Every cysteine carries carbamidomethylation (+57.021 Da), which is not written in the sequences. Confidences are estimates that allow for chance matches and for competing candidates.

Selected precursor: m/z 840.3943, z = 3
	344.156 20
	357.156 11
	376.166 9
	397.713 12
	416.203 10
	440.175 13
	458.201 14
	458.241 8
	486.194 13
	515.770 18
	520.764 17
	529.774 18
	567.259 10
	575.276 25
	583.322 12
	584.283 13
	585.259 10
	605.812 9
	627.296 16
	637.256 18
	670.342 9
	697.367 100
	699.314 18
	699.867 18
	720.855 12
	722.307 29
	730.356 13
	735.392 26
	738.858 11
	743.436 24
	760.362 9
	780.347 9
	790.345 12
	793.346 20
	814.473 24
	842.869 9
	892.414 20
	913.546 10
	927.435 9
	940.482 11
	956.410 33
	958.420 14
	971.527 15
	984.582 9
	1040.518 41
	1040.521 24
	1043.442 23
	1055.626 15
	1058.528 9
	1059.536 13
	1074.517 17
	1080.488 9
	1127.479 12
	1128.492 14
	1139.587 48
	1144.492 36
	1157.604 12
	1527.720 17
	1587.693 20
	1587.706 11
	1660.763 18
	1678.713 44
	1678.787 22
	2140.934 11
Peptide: LPQMINPYTVAM[Oxidation]TSYAM[Oxidation]ANENK (0.90)
Modifications: oxidation on M12 and oxidation on M17; Share of listed intensity explained: 38%; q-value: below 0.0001
Explained peaks: b6 (697.367), b10-H2O (1139.587), y10 (1144.492), y8 (956.410), y6 (722.307), y5 (575.276), b9-H2O (1040.521), y9 (1043.442), y7 (793.346), y8-CH4SO (892.414), y11-H2O++ (637.256), int(PQMIN) (584.283), b10 (1157.604), b5 (583.322), int(PQM) (357.156), b9 (1058.528), y10-CH4SO (1080.488)

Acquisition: The proteins were cleaved with trypsin. Recorded on timsTOF Pro.